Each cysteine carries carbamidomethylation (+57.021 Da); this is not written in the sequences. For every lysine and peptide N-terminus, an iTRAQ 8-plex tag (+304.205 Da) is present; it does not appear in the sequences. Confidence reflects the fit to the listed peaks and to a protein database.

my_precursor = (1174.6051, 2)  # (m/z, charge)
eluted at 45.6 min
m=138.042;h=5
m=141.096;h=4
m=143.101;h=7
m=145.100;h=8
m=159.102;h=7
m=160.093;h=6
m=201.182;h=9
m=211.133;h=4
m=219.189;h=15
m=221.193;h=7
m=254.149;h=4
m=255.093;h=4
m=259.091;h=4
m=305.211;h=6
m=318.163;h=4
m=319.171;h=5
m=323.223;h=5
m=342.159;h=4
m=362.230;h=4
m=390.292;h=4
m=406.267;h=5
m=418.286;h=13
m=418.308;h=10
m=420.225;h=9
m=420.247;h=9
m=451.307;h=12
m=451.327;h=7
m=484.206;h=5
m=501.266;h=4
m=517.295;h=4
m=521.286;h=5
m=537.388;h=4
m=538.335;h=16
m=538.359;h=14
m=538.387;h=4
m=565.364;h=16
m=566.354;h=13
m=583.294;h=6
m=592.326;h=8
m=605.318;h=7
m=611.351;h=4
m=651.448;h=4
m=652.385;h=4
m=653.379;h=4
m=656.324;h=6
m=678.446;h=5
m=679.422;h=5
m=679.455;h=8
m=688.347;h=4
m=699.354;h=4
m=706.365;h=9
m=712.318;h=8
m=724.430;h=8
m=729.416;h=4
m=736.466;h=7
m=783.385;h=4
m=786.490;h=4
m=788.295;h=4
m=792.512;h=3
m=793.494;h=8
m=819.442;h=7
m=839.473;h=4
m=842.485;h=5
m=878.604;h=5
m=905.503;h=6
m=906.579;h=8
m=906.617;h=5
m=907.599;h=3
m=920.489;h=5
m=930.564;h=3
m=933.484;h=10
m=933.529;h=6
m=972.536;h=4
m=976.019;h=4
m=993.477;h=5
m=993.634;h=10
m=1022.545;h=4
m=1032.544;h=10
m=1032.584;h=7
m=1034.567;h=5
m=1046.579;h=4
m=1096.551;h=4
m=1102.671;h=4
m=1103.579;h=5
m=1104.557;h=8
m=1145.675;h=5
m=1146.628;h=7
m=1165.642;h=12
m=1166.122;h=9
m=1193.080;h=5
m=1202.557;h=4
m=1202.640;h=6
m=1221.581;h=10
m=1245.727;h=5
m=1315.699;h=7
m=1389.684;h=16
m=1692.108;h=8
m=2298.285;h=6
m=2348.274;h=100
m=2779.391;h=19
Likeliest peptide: DGQTLNVLVTYDAN(deam)SK at M+1
Confidence in the match: 45%
Next best: DGQTLN(deam)VLVTYDAN(deam)SK, 5%; none of these, 50%
A deamidated peptide is hard to tell from a heavier isotope of the unmodified one.
Neutral mass: 2347.196 Da (M+1 peak)
Matched peaks (best match): whole tag (305.211), b1 (420.247), y2 (538.359), b3 (605.318), y3 (653.379), b4-H2O (688.347), b4 (706.365), b5 (819.442), a6 (905.503), b6 (933.484), b7 (1032.544), precursor-NH3 2+ (1165.642), y8 (1202.640), y9 (1315.699)

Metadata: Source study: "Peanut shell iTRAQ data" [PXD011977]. Taxon: Arachis hypogaea. Sample conditions: run type: fraction series; material: shell; extract: high-pH reversed-phase peptide fraction; itraq channels: mixed treatment conditions. Digestion of the proteins employed trypsin. Data acquired on TripleTOF 5600.